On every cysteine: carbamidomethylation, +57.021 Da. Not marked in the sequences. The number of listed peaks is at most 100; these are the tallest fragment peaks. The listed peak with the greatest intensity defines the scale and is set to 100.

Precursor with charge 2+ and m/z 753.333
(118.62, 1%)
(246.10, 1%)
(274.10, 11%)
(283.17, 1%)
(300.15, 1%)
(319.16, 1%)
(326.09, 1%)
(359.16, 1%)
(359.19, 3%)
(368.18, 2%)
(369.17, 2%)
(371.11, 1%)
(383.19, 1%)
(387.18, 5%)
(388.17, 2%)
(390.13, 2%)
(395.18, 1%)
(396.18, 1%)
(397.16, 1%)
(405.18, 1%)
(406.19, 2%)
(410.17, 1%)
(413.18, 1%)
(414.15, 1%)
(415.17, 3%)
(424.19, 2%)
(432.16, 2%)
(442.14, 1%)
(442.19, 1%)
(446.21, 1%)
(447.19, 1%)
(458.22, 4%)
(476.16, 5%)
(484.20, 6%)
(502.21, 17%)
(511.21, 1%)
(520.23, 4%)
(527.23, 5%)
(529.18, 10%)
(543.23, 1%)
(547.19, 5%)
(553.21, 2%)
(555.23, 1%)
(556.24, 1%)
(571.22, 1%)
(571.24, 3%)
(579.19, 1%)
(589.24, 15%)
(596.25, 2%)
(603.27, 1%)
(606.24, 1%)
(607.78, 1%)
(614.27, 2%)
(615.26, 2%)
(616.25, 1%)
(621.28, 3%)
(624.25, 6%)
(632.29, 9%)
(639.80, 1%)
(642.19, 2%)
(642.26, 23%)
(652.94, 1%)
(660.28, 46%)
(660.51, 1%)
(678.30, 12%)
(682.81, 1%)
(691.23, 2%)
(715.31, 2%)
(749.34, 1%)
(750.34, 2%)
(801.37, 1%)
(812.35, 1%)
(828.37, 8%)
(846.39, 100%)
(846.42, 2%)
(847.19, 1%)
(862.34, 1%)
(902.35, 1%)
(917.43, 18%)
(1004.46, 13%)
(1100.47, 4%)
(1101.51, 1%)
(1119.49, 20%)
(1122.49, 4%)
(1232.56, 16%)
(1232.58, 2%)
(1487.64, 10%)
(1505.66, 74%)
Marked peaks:
319.16,y3 +DGK
406.19,y4 +S
520.23,y5 +N
621.28,y6 +T
678.30,y7 +G
749.34,y8 +A
846.39,y9 +P
917.43,y10 +A
1004.46,y11 +S
1119.49,y12 +D
1232.58,y13 +I
274.10,b3 +SGE
387.18,b4 +I
502.21,b5 +D
589.24,b6 +S
660.28,b7 +A
828.37,b9 +PA
1100.47,b12 +GTN
388.17,y4-H2O
603.27,y6-H2O
607.78,y13-H2O²⁺
369.17,b4-H2O
484.20,b5-H2O
571.24,b6-H2O
642.26,b7-H2O
359.19,a4
632.29,a7
1505.66,p
ID: SGEIDSAPAGTNSDGK
ID confidence: 0.99
Calculated mass: 1504.6641 Da; Bonds covered: 11 of 15; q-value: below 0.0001; Neutral mass: 1504.651 Da; Order not fixed by the main ion series: S1-E3, D14-K16

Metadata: enzyme=trypsin.